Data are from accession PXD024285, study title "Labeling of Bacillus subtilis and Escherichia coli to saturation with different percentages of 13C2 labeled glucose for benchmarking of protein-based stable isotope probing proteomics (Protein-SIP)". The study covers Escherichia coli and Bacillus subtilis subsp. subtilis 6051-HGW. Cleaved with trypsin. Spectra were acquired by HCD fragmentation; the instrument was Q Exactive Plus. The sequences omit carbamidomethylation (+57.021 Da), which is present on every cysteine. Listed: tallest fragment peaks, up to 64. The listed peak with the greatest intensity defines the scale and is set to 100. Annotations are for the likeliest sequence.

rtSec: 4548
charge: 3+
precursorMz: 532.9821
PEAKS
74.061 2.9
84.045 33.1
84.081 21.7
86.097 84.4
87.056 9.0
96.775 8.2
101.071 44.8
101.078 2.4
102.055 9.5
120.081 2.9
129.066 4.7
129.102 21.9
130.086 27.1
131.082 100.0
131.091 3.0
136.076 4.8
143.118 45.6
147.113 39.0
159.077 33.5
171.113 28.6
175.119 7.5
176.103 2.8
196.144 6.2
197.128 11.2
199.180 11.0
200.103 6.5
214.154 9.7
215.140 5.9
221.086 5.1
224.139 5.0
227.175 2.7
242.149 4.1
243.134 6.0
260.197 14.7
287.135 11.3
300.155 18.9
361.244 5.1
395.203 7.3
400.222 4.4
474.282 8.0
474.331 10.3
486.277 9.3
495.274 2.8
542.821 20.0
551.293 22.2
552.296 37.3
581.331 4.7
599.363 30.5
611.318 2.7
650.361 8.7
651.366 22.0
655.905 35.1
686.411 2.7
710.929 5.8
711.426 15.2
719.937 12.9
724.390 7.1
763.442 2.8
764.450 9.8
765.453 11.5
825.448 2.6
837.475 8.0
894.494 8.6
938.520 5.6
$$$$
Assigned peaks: 147.113 is y1+; 74.061 is y1++; 260.197 is y2+; 361.244 is y3+; 474.331 is y4+; 686.411 is y6+; 486.277 is y8++; 542.821 is y9++; 599.363 is y10++; 655.905 is y11++; 719.937 is y12++; 159.077 is b2+; 287.135 is b3+; 400.222 is b4+; 129.102 is y1-H2O+; 130.086 is y1-NH3+; 710.929 is y12-H2O++; 711.426 is y12-NH3++; 131.082 is a2+; 197.128 is internal LT-H2O; 199.180 is internal LL-CO; 200.103 is internal AQ; 214.154 is internal QL-CO; 215.140 is internal LT; 227.175 is internal LL; 242.149 is internal QL; 243.134 is internal IE; 84.045 is immonium E-H2O; 84.081 is immonium K-NH3; 86.097 is immonium L/I; 101.071 is immonium Q; 102.055 is immonium E; 131.091 is y1-NH3+ isotope
Putative IDs:
#1 SAQLLIERPDLTIK, probability 99%
Modifications: none
Molecular formula: C71H125N19O22
Calculated mass: 1595.9247 Da
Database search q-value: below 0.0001
From protein: Porphobilinogen deaminase (hemC, P16616)
Position in protein: 132-145
Organism: Bacillus subtilis
Observed mass: 1595.924 Da
Probably co-isolated: GLELVGVGYR (2+, m/z 531.80): 171.113 is b2+; 175.119 is y1+; 300.155 is b3+; 395.203 is y3+; 551.293 is y5+; 650.361 is y6+; 763.442 is y7+